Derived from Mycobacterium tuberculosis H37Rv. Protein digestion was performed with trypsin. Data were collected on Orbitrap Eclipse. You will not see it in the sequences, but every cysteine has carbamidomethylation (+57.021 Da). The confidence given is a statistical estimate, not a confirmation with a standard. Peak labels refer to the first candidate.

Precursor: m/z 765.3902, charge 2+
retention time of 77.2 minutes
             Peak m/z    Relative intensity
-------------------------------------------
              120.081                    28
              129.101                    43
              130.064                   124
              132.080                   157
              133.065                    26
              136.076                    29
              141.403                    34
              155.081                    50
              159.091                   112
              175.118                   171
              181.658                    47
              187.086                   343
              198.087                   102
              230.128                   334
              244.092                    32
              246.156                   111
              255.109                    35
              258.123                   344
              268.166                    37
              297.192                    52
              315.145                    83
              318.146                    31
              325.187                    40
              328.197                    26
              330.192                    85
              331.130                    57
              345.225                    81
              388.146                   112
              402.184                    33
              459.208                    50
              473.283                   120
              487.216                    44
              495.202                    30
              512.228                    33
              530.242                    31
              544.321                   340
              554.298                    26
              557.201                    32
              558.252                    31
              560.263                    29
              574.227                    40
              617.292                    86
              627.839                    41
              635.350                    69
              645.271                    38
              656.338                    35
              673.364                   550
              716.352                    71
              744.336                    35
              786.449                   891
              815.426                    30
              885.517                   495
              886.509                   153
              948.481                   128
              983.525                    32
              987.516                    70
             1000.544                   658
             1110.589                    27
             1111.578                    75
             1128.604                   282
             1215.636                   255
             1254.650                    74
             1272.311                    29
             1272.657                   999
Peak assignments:
ion	m/z
y12	1272.657
y7	786.449
y9	1000.544
y6	673.364
y8	885.517
b2	258.123
y5	544.321
a2	230.128
y10	1128.604
y11	1215.636
y1	175.118
y4	473.283
imm(W)	159.091
int GSQD	388.146
y2	246.156
b3	315.145
y3	345.225
y10-NH3	1111.578
y12-H2O	1254.650
b7	744.336
y6-NH3	656.338
b5-H2O	512.228
y9-NH3	983.525
int QD	244.092
b5	530.242
y10-H2O	1110.589
y3-NH3	328.197
Best hit: AWGSQDVIEAQVAR - 0.99
Modified residues: none; Calculated mass: 1528.7634 Da; Precursor mass error: +1.6 ppm; Bond coverage: 12 of 13; Protein: Probable enoyl-CoA hydratase EchA6 (echA6, P9WNP1); Residues: 219-232; Neutral mass: 1528.766 Da; Order not fixed by the main ion series: A1-W2